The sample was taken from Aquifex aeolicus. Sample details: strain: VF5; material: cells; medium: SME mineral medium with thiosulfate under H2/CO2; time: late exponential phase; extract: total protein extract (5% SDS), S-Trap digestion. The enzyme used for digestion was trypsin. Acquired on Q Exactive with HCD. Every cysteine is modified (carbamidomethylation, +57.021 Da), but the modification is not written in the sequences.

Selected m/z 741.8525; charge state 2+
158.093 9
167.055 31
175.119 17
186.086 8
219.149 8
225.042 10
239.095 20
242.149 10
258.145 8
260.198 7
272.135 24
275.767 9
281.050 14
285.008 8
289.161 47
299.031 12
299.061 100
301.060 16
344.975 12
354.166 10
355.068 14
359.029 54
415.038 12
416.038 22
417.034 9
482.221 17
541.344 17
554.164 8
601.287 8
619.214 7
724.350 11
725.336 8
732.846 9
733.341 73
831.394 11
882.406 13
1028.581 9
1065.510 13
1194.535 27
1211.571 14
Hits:
  RDSIEMVYAENR 0.99
Mods: none | Formula: C61H99N19O22S | Calculated monoisotopic mass: 1481.6933 Da | Share of listed intensity explained: 36% | Cleavages seen: 6 of 11 | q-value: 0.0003 | Source protein: Ferredoxin oxidoreductase 1 subunit ForD (forD1, O67251) | Residues: 62-73 | Species: Aquifex aeolicus | Residues whose order the peaks leave open: R1-D2, S3-E5, M6-V7, Y8-A9
Annotation:
158.093 9 y1-17
167.055 31 n/a
175.119 17 y1
186.086 8 n/a
219.149 8 n/a
225.042 10 n/a
239.095 20 n/a
242.149 10 n/a
258.145 8 n/a
260.198 7 n/a
272.135 24 b2
275.767 9 n/a
281.050 14 n/a
285.008 8 n/a
289.161 47 y2
299.031 12 n/a
299.061 100 n/a
301.060 16 n/a
344.975 12 n/a
354.166 10 n/a
355.068 14 n/a
359.029 54 n/a
415.038 12 n/a
416.038 22 n/a
417.034 9 n/a
482.221 17 n/a
541.344 17 n/a
554.164 8 n/a
601.287 8 b5
619.214 7 n/a
724.350 11 n/a
725.336 8 n/a
732.846 9 precursor-18(2+)
733.341 73 precursor-17(2+)
831.394 11 b7
882.406 13 y7
1028.581 9 n/a
1065.510 13 b9
1194.535 27 b10
1211.571 14 y10